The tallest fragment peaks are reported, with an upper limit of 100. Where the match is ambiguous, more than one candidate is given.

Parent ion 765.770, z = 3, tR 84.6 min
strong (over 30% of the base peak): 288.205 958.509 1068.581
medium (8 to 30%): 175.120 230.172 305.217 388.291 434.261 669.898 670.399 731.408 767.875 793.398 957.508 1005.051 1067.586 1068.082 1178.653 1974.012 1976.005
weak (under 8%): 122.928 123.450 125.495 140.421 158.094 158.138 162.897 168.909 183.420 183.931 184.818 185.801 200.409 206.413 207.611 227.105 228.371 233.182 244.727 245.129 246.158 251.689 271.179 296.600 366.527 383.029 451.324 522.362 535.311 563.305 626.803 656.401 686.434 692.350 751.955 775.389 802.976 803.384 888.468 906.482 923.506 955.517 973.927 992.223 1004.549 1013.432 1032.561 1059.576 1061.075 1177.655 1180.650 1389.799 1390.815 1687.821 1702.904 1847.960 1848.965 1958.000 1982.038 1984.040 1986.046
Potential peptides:
1. (+304.21)-EEETLK(+304.21)PESQLDLR - confident
Calculated monoisotopic mass: 2294.2615 Da
Share of listed intensity explained: 51%
Backbone bonds with an ion: 9 of 13
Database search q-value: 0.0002
Species: Mus musculus
Residues the ladder does not order: P7-E8, S9-D12
Fragment annotation: 288.205 = y2 | 958.509 = y8 13C | 175.120 = y1 | 957.508 = y8 | 670.399 = b6^2 13C | 669.898 = b6^2 | 305.217 = whole tag | 731.408 = y6 | 434.261 = b1 | 793.398 = b4 | 692.350 = b3 | 271.179 = y2-NH3 | 227.105 = int(PE) | 906.482 = b5 | 563.305 = b2 | 158.094 = y1-NH3 | 888.468 = b5-H2O | 1004.549 = b12^2 | 751.955 = y10^2 | 775.389 = b4-H2O | 535.311 = a2

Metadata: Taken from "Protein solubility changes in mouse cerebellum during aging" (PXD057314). Sample species: Mus musculus. Sample conditions: run type: fraction series; material: cerebellum; fraction: 42. Protease: trypsin. Note that the data were acquired on Orbitrap Exploris 480 with HCD fragmentation.